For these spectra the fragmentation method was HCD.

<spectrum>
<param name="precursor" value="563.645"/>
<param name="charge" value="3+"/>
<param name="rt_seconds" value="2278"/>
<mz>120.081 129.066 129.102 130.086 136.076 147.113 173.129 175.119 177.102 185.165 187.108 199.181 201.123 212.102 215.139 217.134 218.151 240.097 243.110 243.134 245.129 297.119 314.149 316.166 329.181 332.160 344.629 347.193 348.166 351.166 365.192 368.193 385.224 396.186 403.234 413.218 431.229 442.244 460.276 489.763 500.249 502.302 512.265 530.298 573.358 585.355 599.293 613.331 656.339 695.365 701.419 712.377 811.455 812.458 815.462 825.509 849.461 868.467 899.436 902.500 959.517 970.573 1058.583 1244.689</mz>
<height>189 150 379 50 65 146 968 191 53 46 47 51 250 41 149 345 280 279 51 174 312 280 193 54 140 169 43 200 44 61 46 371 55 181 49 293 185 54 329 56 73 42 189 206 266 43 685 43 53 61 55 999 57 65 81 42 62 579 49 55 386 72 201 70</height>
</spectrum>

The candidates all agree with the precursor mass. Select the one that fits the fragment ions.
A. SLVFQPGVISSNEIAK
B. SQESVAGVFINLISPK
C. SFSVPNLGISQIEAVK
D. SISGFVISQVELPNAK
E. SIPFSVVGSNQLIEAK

E

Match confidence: 99%
Assigned peaks: immonium F (120.081), y1-H2O (129.102), y1-NH3 (130.086), y1 (147.113), a2 (173.129), b2 (201.123), y2 (218.151), int(PFS-H2O) (314.149), y3-H2O (329.181), int(PFS) (332.160), y3 (347.193), int(PFSV) (431.229), y4 (460.276), int(PFSVV) (530.298), y5 (573.358), b6-H2O (613.331), y6 (701.419), y7 (815.462), y8 (902.500), y9 (959.517), y10 (1058.583), y12 (1244.689)